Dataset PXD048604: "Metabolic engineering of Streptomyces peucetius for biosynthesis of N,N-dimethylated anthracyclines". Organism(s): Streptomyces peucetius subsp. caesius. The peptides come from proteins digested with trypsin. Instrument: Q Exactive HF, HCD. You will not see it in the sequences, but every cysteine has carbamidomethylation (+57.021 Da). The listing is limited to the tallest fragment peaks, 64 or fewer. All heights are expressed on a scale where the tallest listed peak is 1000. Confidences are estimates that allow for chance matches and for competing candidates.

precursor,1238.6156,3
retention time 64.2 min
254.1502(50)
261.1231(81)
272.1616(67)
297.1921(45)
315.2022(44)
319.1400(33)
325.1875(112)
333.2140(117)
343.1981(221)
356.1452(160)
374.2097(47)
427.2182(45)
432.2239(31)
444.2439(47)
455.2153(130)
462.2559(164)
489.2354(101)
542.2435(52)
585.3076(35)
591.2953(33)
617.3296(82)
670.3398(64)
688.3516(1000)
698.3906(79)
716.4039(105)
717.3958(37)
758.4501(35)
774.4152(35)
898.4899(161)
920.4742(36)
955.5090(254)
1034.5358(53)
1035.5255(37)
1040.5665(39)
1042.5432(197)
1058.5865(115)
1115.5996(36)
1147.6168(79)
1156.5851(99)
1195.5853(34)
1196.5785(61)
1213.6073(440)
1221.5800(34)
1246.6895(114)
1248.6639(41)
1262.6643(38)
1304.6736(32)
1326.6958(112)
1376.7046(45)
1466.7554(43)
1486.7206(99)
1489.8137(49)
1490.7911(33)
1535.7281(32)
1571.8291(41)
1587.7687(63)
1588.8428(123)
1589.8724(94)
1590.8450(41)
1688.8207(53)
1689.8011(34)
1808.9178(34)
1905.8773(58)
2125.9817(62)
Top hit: AGLTPYLDKVGFNLVGYGCTTCIGNSGPLPEEVSK
P(correct): 99%
PTMs: only the fixed ones
Molecular formula: C164H257N41O53S2
Error: +3.6 ppm
Matched intensity: 82%
Cleavages seen: 22 of 34
Precursor neutral mass: 3712.825 Da
Residues the ladder does not order: A1-T4, P5-L7, D8-V10, G16-Y17, G18-C19, P28-L29, V33-K35
Peak identities: 254.15: int(GLT-H2O), 261.12: int(PY), 272.16: int(GLT), 315.20: y3-H2O, 319.14: int(GFN), 325.19: b4-H2O, 333.21: y3, 343.20: b4, 356.15: int(PEE), 374.21: int(PYL), 432.22: int(GFNL), 444.24: y4-H2O, 455.22: int(PEEV), 462.26: y4, 489.24: int(PYLD), 542.24: int(PEEVS), 585.31: b6-H2O, 591.30: y5, 617.33: int(PYLDK), 670.34: y6-H2O, 688.35: y6, 698.39: b7-H2O, 716.40: b7, 898.49: y8, 955.51: y9, 1040.57: b10-H2O, 1042.54: y10, 1058.59: b10, 1115.60: b11, 1156.59: y11, 1195.59: y12-H2O, 1196.58: y12-NH3, 1213.61: y12, 1262.66: b12, 1326.70: y13, 1376.70: b13, 1486.72: y14, 1489.81: b14, 1571.83: b15-NH3, 1587.77: y15, 1688.82: y16, 1905.88: y18, 2125.98: y20